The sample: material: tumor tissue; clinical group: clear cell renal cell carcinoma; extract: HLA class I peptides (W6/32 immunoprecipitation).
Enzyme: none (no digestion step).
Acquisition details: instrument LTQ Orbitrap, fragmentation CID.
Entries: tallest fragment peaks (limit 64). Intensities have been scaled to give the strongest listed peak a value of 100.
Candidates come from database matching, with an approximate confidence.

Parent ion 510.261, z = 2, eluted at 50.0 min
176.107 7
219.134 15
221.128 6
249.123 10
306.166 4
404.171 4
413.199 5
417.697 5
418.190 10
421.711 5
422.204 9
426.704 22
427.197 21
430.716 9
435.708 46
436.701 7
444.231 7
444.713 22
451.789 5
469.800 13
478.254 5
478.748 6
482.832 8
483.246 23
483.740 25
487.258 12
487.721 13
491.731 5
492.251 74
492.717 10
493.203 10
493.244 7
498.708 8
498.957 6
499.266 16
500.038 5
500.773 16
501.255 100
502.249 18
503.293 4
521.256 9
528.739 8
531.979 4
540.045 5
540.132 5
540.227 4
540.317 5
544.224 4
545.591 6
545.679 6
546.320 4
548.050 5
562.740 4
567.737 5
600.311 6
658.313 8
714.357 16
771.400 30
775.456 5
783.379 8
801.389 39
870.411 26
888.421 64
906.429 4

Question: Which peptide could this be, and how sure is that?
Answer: FTIHTNSSL - high

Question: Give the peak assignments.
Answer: {"y2": 219.134, "a2": 221.128, "b2": 249.123, "y3": 306.166, "b8-H2O++": 435.708, "b8++": 444.713, "b4": 499.266, "parent-H2O++": 501.255, "y5": 521.256, "b5": 600.311, "y6": 658.313, "b6": 714.357, "y7": 771.400, "b7-H2O": 783.379, "b7": 801.389, "b8-H2O": 870.411, "b8": 888.421}